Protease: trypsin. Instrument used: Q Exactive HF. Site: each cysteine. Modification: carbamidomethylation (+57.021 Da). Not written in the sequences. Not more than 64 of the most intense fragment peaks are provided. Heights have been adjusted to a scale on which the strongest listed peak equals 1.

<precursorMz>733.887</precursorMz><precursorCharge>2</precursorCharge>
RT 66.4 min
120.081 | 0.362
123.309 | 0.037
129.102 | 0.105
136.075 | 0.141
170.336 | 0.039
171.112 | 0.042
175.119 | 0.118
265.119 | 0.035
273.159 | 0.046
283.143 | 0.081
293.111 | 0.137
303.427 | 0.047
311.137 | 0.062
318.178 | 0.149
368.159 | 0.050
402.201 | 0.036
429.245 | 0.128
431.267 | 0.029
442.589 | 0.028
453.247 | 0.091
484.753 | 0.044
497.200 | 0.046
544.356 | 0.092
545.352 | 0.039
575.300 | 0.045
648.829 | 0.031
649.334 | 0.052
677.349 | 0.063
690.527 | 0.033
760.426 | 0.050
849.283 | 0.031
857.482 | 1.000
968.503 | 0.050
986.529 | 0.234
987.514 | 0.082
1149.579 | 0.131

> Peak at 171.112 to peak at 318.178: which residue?
Measured gap 147.066 versus residue mass 147.068: a match to phenylalanine (F).

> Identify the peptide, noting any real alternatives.
1) LGFYEPTDIQKR: firm

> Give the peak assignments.
  175.119 y1
  431.267 y3
  544.356 y4
  760.426 y6
  857.482 y7
  429.245 y7 2+
  986.529 y8
  1149.579 y9
  575.300 y9 2+
  648.829 y10 2+
  677.349 y11 2+
  171.112 b2
  318.178 b3
  968.503 y8-H2O
  484.753 y8-H2O 2+
  265.119 internal YE-CO
  283.143 internal FY-CO
  293.111 internal YE
  311.137 internal FY
  368.159 internal GFY
  497.200 internal GFYE
  120.081 imm. F
  136.075 imm. Y

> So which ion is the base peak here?
The peak at m/z 857.482 is assigned to y7, which represents the last 7 residues (PTDIQKR), charge 1+.

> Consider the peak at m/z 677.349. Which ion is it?
The identity of the m/z 677.349 peak is y11 2+: the last 11 residues (GFYEPTDIQKR), charge 2+.